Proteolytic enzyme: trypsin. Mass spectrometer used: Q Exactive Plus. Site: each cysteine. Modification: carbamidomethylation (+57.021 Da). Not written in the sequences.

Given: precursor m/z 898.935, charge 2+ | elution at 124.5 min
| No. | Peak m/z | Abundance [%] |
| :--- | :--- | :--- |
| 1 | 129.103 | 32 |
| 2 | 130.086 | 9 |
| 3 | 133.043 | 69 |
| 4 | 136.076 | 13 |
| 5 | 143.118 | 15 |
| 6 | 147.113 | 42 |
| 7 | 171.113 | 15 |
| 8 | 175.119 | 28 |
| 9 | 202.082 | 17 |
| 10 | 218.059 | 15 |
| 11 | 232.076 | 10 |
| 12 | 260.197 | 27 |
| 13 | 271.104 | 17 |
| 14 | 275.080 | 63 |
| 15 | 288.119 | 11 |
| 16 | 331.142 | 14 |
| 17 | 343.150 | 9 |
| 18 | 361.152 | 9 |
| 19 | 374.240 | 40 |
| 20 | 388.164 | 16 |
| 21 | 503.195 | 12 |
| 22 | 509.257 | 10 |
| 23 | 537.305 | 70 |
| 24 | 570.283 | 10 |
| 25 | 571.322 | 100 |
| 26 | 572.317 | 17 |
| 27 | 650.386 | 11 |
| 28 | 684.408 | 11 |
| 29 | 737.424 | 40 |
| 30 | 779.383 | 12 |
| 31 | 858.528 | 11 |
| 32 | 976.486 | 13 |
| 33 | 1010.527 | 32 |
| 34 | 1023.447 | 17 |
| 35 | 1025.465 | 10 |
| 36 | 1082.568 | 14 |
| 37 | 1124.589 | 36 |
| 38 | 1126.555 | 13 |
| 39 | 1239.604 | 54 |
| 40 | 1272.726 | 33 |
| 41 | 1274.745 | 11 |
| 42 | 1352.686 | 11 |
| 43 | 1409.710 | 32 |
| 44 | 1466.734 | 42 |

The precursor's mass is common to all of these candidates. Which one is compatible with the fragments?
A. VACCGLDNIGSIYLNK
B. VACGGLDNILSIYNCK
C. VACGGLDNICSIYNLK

Option C: VACGGLDNICSIYNLK. In terms of matched b and y ions, the counts are 8 for A, 10 for B and 15 for C.

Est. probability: 99%
Identified fragments:
| m/z | ion |
|---|---|
| 147.113 | y1 |
| 260.197 | y2 |
| 374.240 | y3 |
| 537.305 | y4 |
| 650.386 | y5 |
| 737.424 | y6 |
| 1010.527 | y8 |
| 1124.589 | y9 |
| 1239.604 | y10 |
| 1352.686 | y11 |
| 1409.710 | y12 |
| 1466.734 | y13 |
| 171.113 | b2 |
| 331.142 | b3 |
| 388.164 | b4 |
| 129.103 | y1-18 |
| 130.086 | y1-17 |
| 143.118 | a2 |
| 218.059 | CG internal |
| 232.076 | AC internal |
| 275.080 | CGG internal |
| 361.152 | ICS internal |
| 503.195 | DNIC internal |
| 133.043 | immonium C(cam) |
| 136.076 | immonium Y |